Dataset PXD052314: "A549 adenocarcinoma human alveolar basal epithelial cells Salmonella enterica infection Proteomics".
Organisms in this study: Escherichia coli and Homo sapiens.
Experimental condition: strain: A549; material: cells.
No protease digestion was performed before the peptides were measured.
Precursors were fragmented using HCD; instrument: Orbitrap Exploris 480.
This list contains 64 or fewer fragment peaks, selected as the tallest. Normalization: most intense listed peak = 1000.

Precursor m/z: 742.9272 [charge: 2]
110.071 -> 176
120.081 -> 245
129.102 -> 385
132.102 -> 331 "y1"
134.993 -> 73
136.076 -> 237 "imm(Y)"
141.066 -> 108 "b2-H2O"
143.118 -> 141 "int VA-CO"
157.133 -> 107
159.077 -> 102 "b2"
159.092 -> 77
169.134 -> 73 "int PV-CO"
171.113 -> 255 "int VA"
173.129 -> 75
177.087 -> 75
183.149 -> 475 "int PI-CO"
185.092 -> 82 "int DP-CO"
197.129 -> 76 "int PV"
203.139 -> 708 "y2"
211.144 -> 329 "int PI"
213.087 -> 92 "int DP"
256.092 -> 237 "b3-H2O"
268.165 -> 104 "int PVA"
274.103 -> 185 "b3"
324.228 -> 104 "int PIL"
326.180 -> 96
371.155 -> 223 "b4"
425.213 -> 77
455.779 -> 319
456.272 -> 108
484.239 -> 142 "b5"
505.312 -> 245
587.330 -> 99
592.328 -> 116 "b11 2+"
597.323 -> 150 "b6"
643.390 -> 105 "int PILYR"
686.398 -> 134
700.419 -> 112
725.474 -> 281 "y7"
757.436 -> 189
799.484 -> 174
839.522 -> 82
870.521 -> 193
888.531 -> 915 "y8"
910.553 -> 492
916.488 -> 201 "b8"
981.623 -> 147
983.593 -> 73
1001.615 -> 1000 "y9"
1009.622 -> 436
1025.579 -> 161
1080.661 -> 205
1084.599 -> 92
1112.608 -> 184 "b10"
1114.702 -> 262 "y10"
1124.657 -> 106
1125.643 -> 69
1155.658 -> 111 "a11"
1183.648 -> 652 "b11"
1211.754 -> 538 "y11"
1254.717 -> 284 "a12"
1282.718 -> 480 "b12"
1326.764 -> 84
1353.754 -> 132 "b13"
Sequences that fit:
1) ASDPILYRPVAVAL (confidence 0.99)
Formula: C69H113N17O19 | Monoisotopic mass: 1483.8399 Da | Precursor error: -0.0 ppm | Cleavages seen: 11 of 13 | From protein: Pyruvate kinase PKM (PKM, P14618) | Organism: Homo sapiens